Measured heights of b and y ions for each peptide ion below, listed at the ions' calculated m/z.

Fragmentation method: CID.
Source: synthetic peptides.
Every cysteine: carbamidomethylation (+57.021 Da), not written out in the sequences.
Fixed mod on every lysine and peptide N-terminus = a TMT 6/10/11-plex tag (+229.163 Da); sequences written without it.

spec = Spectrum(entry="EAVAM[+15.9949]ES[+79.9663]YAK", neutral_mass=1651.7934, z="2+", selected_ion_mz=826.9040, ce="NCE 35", productMz=np.array([359.2128, 376.2757, 430.2499, 447.3128, 453.7122, 529.3184, 600.3555, 610.3762, 612.2827, 647.8012, 747.3909, 876.4334, 906.4171, 1043.4318, 1053.4525, 1124.4896, 1206.4951, 1223.5581, 1277.5322, 1294.5952]), h=np.array([0.420, 0.480, 0.480, 0.300, 0.010, 0.920, 0.530, 1.000, 0.020, 0.050, 0.580, 0.380, 0.040, 0.010, 0.130, 0.400, 0.020, 0.090, 0.320, 0.160]), label=["b1", "y1", "b2", "y2", "y5²⁺", "b3", "b4", "y3", "y8²⁺", "y9²⁺", "b5", "b6", "y5", "b7", "y6", "y7", "b8", "y8", "b9", "y9"])

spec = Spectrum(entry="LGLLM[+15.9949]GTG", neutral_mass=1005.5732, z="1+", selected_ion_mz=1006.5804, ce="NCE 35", productMz=np.array([343.2543, 400.2757, 494.2279, 513.3598, 626.4438, 664.3334, 773.4792, 830.5007, 931.5484]), h=np.array([0.120, 0.190, 0.010, 0.590, 1.000, 0.020, 0.400, 0.170, 0.410]), label=["b1", "b2", "y5", "b3", "b4", "y7", "b5", "b6", "b7"])